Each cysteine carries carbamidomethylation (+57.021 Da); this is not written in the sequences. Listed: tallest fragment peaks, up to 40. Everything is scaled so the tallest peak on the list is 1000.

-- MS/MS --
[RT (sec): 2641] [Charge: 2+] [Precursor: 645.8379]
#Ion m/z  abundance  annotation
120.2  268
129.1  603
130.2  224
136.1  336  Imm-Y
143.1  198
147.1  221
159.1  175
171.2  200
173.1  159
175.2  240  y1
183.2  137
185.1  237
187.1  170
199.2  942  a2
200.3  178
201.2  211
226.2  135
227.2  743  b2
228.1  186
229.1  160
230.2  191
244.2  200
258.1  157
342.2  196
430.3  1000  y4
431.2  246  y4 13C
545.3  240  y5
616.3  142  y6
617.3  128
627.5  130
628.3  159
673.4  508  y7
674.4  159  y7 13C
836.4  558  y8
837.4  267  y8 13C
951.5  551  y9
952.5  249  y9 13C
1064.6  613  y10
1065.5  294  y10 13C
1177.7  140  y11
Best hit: ILLDYGADPTGR 99%
Modified residues: none
Molecular formula: C57H91N15O19
Monoisotopic mass: 1289.6616 Da
Precursor error: -0.2 ppm
Backbone bonds with an ion: 9 of 11
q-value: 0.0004
Order taken from the database: P9-G11

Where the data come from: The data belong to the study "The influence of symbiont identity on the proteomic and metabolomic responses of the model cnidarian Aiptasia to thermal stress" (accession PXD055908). The sample under study is from Exaiptasia diaphana. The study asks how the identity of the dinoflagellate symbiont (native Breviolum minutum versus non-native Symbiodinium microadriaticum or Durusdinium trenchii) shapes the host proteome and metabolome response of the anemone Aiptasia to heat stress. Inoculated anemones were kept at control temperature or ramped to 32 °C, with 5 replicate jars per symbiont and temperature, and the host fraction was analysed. Enzyme used for proteolysis: trypsin. Fragmentation: HCD; instrument: Orbitrap Fusion Lumos. Fragment m/z values are accurate only to about 0.5.